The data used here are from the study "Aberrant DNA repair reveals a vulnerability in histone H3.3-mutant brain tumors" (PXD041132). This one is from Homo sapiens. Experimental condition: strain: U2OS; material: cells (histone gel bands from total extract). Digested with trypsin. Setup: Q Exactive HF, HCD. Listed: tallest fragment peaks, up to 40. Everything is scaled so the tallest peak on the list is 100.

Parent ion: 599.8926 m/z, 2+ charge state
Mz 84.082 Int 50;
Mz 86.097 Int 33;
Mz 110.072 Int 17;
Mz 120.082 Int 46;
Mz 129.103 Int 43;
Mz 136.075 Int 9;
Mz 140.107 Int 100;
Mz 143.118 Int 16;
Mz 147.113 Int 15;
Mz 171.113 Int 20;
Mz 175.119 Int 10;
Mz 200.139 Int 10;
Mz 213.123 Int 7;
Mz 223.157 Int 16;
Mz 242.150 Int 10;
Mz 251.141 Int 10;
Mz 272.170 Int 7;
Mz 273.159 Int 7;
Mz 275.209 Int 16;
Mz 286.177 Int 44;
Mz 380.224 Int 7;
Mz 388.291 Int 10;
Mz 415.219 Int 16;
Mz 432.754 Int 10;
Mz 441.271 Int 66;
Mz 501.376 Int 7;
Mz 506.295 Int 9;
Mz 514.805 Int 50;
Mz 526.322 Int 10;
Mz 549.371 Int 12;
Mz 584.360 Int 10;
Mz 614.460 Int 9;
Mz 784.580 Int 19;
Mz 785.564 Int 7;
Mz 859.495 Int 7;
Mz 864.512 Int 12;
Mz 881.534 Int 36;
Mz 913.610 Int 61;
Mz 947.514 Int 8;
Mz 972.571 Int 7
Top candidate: TK(+56.03)EAVLLLKK
Match probability: 90%
Modifications: propionylation on K2
Elemental formula: C56H103N13O15
Share of listed intensity explained: 37%
Bond coverage: 8 of 9
Order not shown by the fragments: A4-V5
Peak labels: Imm-K-17 = 84.082, Imm-L/I = 86.097, y1-18 = 129.103, y1 = 147.113, y2 = 275.209, b2 = 286.177, y3 = 388.291, b3 = 415.219, y4 = 501.376, y9^2 = 549.371, y5 = 614.460, y8 = 913.610